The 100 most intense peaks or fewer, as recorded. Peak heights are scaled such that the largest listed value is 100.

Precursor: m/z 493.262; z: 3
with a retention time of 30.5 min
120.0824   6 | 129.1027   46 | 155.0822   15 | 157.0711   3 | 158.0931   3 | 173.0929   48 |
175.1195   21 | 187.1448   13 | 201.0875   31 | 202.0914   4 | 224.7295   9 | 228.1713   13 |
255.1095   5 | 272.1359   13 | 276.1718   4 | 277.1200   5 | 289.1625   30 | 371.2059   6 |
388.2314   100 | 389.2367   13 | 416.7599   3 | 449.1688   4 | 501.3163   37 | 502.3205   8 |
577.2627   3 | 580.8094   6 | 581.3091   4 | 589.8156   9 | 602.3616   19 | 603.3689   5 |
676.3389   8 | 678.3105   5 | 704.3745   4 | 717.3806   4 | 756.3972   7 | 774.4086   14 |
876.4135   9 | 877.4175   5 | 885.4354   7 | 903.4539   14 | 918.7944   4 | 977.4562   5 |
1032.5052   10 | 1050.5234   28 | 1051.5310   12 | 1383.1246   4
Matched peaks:
120.0824 → F immonium
158.0931 → y1-NH3
173.0929 → a2
175.1195 → y1
201.0875 → b2
202.0914 → b2 iso1
228.1713 → VK internal
272.1359 → y2-NH3
276.1718 → KF internal
277.1200 → FE internal
289.1625 → y2
371.2059 → y3-NH3
388.2314 → y3
389.2367 → y3 iso1
449.1688 → FEGD internal
501.3163 → y4
502.3205 → y4 iso1
580.8094 → y10-H2O++
581.3091 → y10-H2O++ iso1
589.8156 → y10++
602.3616 → y5
603.3689 → y5 iso1
756.3972 → y7-H2O
774.4086 → y7
876.4135 → b8
877.4175 → b8 iso1
885.4354 → y8-H2O
903.4539 → y8
977.4562 → b9
1032.5052 → y9-H2O
1050.5234 → y9
1051.5310 → y9 iso1
Possible peptides:
1) AEVKFEGDTLVNR | firm, 99%
PTMs: none | Molecular formula: C64H104N18O22 | Theoretical neutral mass: 1476.7573 Da | Protein: Green fluorescent protein (GFP, P42212) | Location: 110-122 | Organism: Aequorea victoria | Order taken from the database: A1-E2, G7-D8

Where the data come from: The specimen is from Homo sapiens. Sample conditions: material: conditioned medium; extract: GFP-trap immunoprecipitation after DTBP cross-linking. Protein cleavage by trypsin. The spectra come from Q Exactive HF, and fragmentation was by HCD.